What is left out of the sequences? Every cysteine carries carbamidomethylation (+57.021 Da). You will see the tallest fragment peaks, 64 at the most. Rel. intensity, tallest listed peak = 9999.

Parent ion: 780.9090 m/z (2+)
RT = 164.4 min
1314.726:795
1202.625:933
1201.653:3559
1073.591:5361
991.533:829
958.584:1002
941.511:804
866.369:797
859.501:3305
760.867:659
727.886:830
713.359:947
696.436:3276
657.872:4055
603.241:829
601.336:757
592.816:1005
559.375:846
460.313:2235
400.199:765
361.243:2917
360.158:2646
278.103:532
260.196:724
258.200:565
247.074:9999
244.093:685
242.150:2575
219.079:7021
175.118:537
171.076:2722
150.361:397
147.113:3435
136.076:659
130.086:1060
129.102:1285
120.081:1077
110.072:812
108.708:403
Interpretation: DMLQDVYHVVTLK
Posterior probability: 99%
Modifications: none
Chemical formula: C70H113N17O21S
Calculated monoisotopic mass: 1559.8018 Da
Precursor mass error: +1.1 ppm
Intensity explained: 84%
Backbone bonds with an ion: 11 of 12
Peak labels:
m/z 110.072: immonium H
m/z 129.102: y1-H2O
m/z 130.086: y1-NH3
m/z 136.076: immonium Y
m/z 147.113: y1
m/z 219.079: a2
m/z 242.150: LQ internal
m/z 244.093: QD internal
m/z 247.074: b2
m/z 260.196: y2
m/z 360.158: b3
m/z 361.243: y3
m/z 400.199: VYH internal
m/z 460.313: y4
m/z 559.375: y5
m/z 592.816: y10-NH3 2+
m/z 601.336: y10 2+
m/z 603.241: b5
m/z 657.872: y11 2+
m/z 696.436: y6
m/z 859.501: y7
m/z 958.584: y8
m/z 1073.591: y9
m/z 1201.653: y10
m/z 1314.726: y11

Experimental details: The specimen is from Homo sapiens. Sample details: strain: K562; treatment: none (nuclear proteome); extract: nuclear extract, FASP digest; method: label-free, SAX fractionation; fraction: SAX pH 4. MS/MS fragmentation: HCD.